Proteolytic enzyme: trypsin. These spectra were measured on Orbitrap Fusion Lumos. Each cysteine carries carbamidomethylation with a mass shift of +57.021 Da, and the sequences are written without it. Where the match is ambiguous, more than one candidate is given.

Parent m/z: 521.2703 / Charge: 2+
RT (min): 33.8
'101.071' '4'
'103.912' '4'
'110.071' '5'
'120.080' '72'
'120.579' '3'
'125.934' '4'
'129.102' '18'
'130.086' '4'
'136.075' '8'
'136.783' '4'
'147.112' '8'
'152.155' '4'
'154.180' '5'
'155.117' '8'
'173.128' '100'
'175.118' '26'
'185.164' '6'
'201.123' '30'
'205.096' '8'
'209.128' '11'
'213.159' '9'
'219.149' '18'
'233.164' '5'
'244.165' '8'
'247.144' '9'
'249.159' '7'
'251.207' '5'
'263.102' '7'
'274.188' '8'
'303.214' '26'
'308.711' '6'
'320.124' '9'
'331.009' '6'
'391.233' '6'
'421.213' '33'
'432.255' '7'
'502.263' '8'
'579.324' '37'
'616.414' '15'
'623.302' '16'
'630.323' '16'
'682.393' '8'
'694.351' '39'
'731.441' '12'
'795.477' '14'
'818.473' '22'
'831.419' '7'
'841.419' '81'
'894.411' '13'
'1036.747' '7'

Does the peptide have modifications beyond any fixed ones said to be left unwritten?
No modifications to list.

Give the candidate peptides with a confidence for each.
#1 SLFDFEKR | confident

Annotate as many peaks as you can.
120.080 F immonium | 173.128 a2 | 175.118 y1 | 201.123 b2 | 263.102 int FD | 303.214 y2 | 421.213 y6++ | 432.255 y3 | 579.324 y4 | 694.351 y5 | 841.419 y6

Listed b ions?
b2.

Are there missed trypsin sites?
Cleavage did not occur after K7; the total is 1.